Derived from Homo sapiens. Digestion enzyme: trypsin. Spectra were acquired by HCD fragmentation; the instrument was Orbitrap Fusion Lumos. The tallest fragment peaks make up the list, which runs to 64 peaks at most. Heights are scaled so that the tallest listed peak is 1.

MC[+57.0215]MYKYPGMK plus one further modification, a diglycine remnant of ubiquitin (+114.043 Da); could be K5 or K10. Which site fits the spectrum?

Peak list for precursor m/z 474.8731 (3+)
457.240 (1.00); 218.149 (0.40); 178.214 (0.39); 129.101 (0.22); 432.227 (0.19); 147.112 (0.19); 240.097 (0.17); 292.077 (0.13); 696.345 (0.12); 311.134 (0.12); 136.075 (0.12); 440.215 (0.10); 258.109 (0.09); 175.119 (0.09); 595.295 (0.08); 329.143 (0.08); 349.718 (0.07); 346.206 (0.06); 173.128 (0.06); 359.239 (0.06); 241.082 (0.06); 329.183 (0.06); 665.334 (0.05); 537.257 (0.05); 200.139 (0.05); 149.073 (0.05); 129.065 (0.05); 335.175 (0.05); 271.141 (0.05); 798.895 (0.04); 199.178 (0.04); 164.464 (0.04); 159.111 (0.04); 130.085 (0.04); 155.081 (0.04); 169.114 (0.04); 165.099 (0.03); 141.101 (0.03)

When tested against y1 at 147.112, y4 at 432.227 and y5 at 595.295, the placement at K5 holds and the placement at K10 does not. The modification is located at K5, i.e. MC[+57.0215]MYK[+114.0429]YPGMK.

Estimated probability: 99%
Peak labels: y1-H2O = 129.101 | y1-NH3 = 130.085 | imm. Y = 136.075 | y1 = 147.112 | b2 = 292.077 | y3 = 335.175 | y4 = 432.227 | y5 = 595.295